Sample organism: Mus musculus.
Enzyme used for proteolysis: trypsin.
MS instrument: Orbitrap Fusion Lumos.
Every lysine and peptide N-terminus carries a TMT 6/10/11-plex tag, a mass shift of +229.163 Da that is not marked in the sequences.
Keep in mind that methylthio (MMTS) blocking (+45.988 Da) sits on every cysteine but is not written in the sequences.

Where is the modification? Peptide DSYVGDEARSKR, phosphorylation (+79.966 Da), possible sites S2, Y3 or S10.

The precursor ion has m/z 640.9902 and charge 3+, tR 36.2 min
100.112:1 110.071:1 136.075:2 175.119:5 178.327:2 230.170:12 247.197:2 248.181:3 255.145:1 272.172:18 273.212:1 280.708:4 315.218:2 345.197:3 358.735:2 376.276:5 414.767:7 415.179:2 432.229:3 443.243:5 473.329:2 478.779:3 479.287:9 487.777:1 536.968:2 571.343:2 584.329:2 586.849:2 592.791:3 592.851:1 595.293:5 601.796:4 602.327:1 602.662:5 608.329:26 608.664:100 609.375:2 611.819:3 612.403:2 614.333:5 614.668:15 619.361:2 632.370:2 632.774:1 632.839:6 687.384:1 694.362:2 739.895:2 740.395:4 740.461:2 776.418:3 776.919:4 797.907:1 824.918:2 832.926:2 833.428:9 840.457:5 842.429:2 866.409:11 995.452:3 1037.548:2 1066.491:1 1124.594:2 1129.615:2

b3 at 595.293, b6 at 866.409 and b7 at 995.452: consistent with S10, not with Y3. There is a fit between b3 at 595.293, b6 at 866.409 and b7 at 995.452 and S10, and none between b3 at 595.293, b6 at 866.409 and b7 at 995.452 and S2. It is on S10, making the peptide DSYVGDEARS(ph)KR.

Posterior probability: 99%
Explained peaks: 175.119: y1, 345.197: b1, 432.229: b2, 595.293: b3, 694.362: b4, 866.409: b6, 995.452: b7, 1066.491: b8, 1037.548: y6-18, 739.895: y11-98^2, 608.329: precursor-98^3, 136.075: imm. Y, 230.170: cleaved tag